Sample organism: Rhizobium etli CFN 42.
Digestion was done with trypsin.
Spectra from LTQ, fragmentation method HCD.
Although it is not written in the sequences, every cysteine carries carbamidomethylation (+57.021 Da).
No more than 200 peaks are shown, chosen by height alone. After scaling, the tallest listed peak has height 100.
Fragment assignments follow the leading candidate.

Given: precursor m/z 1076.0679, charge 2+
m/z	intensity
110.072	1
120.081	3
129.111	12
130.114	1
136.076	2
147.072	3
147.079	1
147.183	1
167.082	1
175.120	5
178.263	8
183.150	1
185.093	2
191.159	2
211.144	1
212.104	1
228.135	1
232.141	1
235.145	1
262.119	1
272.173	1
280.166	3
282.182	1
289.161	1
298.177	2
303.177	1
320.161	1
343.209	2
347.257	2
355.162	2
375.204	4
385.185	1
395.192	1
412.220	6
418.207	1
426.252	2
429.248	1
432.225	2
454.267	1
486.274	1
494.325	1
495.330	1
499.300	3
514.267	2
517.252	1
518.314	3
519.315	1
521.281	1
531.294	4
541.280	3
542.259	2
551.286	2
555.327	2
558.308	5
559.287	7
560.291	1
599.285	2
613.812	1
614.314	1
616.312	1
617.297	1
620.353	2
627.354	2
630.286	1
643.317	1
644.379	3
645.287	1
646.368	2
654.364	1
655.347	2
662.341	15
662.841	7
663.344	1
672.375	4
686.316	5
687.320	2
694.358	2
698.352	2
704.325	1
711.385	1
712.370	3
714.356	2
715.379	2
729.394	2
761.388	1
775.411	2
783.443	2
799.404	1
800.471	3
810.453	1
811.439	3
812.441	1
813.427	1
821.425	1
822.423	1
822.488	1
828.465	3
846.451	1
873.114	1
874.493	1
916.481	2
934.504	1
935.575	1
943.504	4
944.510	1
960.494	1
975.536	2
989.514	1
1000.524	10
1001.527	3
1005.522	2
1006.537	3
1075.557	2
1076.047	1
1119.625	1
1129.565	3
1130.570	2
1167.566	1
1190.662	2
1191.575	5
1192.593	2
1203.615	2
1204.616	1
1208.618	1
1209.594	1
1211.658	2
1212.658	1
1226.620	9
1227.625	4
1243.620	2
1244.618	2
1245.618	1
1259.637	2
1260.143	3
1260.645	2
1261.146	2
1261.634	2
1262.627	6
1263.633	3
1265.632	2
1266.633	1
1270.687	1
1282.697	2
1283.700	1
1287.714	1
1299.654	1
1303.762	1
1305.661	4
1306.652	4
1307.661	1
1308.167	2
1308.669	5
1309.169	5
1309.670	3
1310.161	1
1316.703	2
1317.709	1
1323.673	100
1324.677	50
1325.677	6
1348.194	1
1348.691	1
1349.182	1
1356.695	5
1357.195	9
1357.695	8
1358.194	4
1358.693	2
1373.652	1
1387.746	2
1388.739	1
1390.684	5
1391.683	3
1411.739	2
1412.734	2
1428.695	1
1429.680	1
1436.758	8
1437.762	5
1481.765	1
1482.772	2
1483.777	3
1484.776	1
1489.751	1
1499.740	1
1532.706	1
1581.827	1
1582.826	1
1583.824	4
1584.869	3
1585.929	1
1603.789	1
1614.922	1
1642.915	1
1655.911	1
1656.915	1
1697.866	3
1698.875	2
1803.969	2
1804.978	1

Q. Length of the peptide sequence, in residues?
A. It has 21 residues.

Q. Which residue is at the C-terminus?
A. R = arginine.

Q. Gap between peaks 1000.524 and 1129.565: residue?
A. It works out to 129.041, which fits glutamate (E) (residue mass 129.043).

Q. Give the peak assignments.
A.
- imm. F, 120.081
- int. PS-H2O, 167.082
- y(1), 175.120
- int. LP-CO, 183.150
- int. PS, 185.093
- int. LP, 211.144
- int. LN, 228.135
- y(2), 232.141
- int. NF, 262.119
- int. PSL-H2O, 280.166
- int. PSL, 298.177
- y(3), 303.177
- int. LNF, 375.204
- int. PSLN, 412.220
- b(5), 454.267
- y(5), 521.281
- b(6)-NH3, 551.286
- int. PSLNF, 559.287
- int. PSLNF isotope, 560.291
- y(12) 2+, 613.812
- y(12) 2+ isotope, 614.314
- y(6), 620.353
- y(13) 2+, 662.341
- y(13) 2+ isotope, 662.841
- y(13) 2+ 2nd isotope, 663.344
- int. PSLNFL, 672.375
- b(7)-NH3, 698.352
- b(7), 715.379
- a(8), 800.471
- b(8)-H2O, 810.453
- b(8)-NH3, 811.439
- b(8)-NH3 isotope, 812.441
- b(8), 828.465
- y(8), 846.451
- y(9), 943.504
- y(9) isotope, 944.510
- y(19)-NH3 2+, 989.514
- y(10), 1000.524
- y(10) isotope, 1001.527
- y(11), 1129.565
- y(11) isotope, 1130.570
- y(12)-NH3, 1209.594
- y(12), 1226.620
- y(12) isotope, 1227.625
- y(13)-H2O, 1305.661
- y(13)-NH3, 1306.652
- y(13)-NH3 isotope, 1307.661
- y(13), 1323.673
- y(13) isotope, 1324.677
- y(13) 2nd isotope, 1325.677
- y(14), 1436.758
- y(14) isotope, 1437.762
- y(15), 1583.824
- y(16), 1697.866
- y(16) isotope, 1698.875

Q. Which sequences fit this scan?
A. GVPSLNFLPPEGPPEVAFAGR (0.99)

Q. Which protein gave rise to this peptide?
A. Probable GTP-binding protein EngB (engB, Q2KD28), residues 18 to 38.